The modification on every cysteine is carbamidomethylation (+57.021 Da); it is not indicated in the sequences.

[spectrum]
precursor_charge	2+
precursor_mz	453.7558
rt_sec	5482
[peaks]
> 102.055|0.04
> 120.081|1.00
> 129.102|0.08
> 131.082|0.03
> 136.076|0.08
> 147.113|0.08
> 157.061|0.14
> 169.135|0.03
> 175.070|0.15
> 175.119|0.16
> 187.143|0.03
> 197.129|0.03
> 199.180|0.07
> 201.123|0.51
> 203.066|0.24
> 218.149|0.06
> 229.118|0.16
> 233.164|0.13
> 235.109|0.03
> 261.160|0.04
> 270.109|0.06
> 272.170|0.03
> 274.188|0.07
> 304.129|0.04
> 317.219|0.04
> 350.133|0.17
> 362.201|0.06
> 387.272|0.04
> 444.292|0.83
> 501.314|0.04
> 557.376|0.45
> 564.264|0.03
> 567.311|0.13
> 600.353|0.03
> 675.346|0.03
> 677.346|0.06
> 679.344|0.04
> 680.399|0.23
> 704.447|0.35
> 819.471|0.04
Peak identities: 120.081: imm. F, 175.070: a2, 175.119: y1, 203.066: b2, 233.164: internal FL-CO, 261.160: internal FL, 274.188: y2, 350.133: b3, 387.272: y3, 444.292: y4, 557.376: y5, 704.447: y6, 819.471: y7
ID: SDFLGLVR
Certainty: 0.99
Mods: none; Molecular formula: C41H67N11O12; Theoretical neutral mass: 905.4971 Da; Precursor error: -0.0 ppm; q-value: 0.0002; Measured neutral mass: 905.497 Da

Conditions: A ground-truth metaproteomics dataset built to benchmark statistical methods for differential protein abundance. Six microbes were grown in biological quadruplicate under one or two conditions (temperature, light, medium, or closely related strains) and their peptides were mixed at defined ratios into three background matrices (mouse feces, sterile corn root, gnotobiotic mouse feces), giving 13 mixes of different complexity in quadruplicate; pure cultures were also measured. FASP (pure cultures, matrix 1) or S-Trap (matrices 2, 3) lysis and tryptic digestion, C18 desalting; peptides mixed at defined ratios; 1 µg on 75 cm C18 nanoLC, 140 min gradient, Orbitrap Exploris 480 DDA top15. For digestion, trypsin was used. Instrument: Orbitrap Exploris 480, HCD.